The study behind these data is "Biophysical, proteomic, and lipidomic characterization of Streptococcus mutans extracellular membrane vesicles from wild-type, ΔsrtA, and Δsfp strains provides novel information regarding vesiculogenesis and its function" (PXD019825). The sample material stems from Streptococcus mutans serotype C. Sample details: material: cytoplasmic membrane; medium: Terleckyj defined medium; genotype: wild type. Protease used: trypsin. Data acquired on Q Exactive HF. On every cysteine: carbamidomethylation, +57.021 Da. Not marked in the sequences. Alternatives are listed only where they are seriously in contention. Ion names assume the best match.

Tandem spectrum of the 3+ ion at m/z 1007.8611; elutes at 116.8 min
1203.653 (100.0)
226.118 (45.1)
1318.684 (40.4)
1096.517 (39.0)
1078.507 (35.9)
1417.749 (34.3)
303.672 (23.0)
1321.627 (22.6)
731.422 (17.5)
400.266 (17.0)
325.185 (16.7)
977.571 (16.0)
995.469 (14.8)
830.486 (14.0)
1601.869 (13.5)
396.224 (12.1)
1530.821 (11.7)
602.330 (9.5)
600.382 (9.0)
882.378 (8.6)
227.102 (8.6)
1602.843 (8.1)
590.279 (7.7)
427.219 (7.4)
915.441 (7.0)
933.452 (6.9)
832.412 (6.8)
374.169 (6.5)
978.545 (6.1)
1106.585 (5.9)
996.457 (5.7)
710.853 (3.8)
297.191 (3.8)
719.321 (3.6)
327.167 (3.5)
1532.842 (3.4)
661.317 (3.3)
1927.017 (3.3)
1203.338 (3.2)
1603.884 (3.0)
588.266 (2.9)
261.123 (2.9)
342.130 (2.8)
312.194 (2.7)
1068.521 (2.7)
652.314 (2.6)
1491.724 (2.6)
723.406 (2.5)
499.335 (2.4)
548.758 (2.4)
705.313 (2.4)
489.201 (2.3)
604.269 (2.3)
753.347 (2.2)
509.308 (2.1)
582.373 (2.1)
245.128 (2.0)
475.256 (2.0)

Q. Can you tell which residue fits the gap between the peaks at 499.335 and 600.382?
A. Between the peaks lies a gap of 101.047, matching threonine (T), for which the residue mass is 101.048.

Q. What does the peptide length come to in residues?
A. Residue count: 26.

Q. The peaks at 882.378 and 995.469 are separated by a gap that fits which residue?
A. Subtraction gives 113.091, which matches the residue mass of leucine or isoleucine (L/I) (113.084).

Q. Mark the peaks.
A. {"400.266": "y3", "499.335": "y4", "600.382": "y5", "731.422": "y6", "830.486": "y7", "1203.653": "y10", "602.330": "y10++", "1318.684": "y11", "1417.749": "y12", "1530.821": "y13", "1601.869": "y14", "261.123": "b2", "475.256": "b4", "590.279": "b5", "753.347": "b6", "882.378": "b7", "995.469": "b8", "1096.517": "b9", "1321.627": "b11", "1491.724": "b13", "582.373": "y5-H2O", "1078.507": "b9-H2O", "1068.521": "a9", "226.118": "internal PQ", "227.102": "internal PE", "312.194": "internal PLT", "325.185": "internal PQV", "327.167": "internal TPQ", "342.130": "internal DPE", "374.169": "internal PEF", "396.224": "internal PQVA", "427.219": "internal PLTD", "509.308": "internal PQVAI", "719.321": "internal PLTDYE"}

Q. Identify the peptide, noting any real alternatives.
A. {"YPLTDYELTPQVAIVDPEFVMTVPKR": "good, 90%", "PYLTDYELTPQVAIVDPEFVMTVPKR": "speculative, 5%"}
The peaks leave doubt about the order of one residue pair.